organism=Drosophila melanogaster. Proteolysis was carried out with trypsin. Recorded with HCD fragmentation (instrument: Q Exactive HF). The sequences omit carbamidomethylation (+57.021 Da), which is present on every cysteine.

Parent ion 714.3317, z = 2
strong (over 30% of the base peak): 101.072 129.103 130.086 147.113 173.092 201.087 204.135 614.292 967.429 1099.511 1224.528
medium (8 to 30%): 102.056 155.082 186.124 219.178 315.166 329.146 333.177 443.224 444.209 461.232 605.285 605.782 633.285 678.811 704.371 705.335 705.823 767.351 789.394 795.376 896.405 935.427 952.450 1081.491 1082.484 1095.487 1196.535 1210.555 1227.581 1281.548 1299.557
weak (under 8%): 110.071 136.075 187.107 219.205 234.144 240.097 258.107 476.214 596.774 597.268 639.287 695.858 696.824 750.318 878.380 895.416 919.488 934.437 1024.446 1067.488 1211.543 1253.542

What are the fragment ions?
- 147.113: y1 +K
- 204.135: y2 +G
- 333.177: y3 +E
- 461.232: y4 +Q
- 633.285: y6 +GD
- 952.450: y8 +YR
- 1099.511: y9 +F
- 1227.581: y10 +Q
- 614.292: y10++
- 678.811: y11++ +E
- 201.087: b2 +AE
- 329.146: b3 +Q
- 476.214: b4 +F
- 795.376: b6 +YR
- 967.429: b8 +GD
- 1095.487: b9 +Q
- 1224.528: b10 +E
- 1281.548: b11 +G
- 129.103: y1-H2O
- 130.086: y1-NH3
- 186.124: y2-H2O
- 187.107: y2-NH3
- 315.166: y3-H2O
- 443.224: y4-H2O
- 444.209: y4-NH3
- 934.437: y8-H2O
- 935.427: y8-NH3
- 1082.484: y9-NH3
- 1210.555: y10-NH3
- 605.285: y10-H2O++
- 605.782: y10-NH3++
- 173.092: a2
- 1067.488: a9
- 1196.535: a10
- 705.823: parent-NH3++
- 240.097: int. EQ-H2O
- 258.107: int. EQ
- 101.072: Q immonium
- 102.056: E immonium
- 136.075: Y immonium

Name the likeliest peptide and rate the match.
AEQFYRGDQEGK
Confidence: near certain, 99%

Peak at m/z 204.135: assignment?
The ion at m/z 204.135 is y2, corresponding to the last 2 residues (GK), charge 1+.

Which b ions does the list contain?
b2, b3, b4, b6, b8, b9, b10 and b11.

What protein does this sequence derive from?
2-oxoglutarate dehydrogenase, mitochondrial (Ogdh1, A8JNU6), residues 384 to 395.

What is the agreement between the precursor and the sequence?
Calculation gives m/z 714.3311, hence an error of +0.8 ppm.